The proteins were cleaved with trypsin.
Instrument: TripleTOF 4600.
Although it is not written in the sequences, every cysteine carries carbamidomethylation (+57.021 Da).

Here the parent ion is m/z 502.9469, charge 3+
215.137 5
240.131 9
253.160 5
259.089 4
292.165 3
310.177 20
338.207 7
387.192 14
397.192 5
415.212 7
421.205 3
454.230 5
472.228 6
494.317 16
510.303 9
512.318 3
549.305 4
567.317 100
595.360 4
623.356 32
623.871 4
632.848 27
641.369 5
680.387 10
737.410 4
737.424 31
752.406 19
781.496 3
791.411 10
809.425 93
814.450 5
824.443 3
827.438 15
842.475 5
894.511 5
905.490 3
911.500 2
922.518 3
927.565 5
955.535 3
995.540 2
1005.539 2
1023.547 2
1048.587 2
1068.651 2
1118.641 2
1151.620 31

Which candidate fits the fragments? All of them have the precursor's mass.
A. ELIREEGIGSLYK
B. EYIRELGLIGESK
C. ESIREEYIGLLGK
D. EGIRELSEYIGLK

ELIREEGIGSLYK, option A. b and y ion matches: 9 for A, 0 for B, 0 for C and 2 for D.

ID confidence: very strong, 99%
Identified fragments:
ion	m/z
y2	310.177
y4	510.303
y5	567.317
y6	680.387
y7	737.424
y10	1151.620
y11++	632.848
b4	512.318
b5	641.369
b7	827.438
y2-H2O	292.165
y5-H2O	549.305
b3-H2O	338.207
b4-H2O	494.317
b5-H2O	623.356
b6-H2O	752.406
b7-H2O	809.425
b8-H2O	922.518
a2	215.137